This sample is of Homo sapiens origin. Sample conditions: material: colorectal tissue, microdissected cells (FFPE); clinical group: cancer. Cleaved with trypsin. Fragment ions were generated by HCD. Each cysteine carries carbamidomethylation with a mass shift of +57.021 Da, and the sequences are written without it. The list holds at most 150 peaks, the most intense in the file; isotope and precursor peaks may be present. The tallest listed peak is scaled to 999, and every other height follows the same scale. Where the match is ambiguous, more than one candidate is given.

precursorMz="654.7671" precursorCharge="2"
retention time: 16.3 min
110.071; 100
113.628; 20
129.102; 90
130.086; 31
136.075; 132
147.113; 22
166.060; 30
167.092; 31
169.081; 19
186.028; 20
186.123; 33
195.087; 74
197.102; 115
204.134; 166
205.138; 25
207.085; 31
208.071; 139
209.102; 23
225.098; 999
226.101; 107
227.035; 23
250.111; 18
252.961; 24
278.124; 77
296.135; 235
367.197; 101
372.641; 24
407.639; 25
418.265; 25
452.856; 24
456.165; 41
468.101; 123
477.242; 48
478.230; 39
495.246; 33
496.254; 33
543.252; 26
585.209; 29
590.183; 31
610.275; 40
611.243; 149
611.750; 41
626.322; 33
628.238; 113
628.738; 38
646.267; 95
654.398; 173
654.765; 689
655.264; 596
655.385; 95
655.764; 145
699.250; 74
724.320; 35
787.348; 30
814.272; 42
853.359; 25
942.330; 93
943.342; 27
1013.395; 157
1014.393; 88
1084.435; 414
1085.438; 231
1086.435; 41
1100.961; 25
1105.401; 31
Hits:
- SHACENDQYGK (99%)
Molecular formula: C52H77N17O21S
Calculated monoisotopic mass: 1307.5201 Da
Error: -0.3 ppm
Share of listed intensity explained: 80%
Protein match: Prolow-density lipoprotein receptor-related protein 1 (LRP1, Q07954)
Protein's organism: Homo sapiens
Peak assignments:
225.098  b2
654.765  prec++
655.264  prec++ M+1
1084.435  y9
296.135  b3
1085.438  y9 M+1
204.134  y2
1013.395  y8
611.243  y10++
655.764  prec++ M+2
136.075  imm. Y
197.102  a2
226.101  b2 M+1
367.197  y3
110.071  imm. H
942.330  b8
129.102  y1-H2O
1014.393  y8 M+1
278.124  b3-H2O
699.250  b6
477.242  y4-H2O
814.272  b7
611.750  y10++ M+1
456.165  b4
1086.435  y9 M+2
610.275  y5
478.230  y4-NH3
724.320  y6
186.123  y2-H2O
495.246  y4
207.085  b2-H2O
130.086  y1-NH3
1105.401  b9
585.209  b5
205.138  y2 M+1
853.359  y7
407.639  b7++
209.102  internal HA
147.113  y1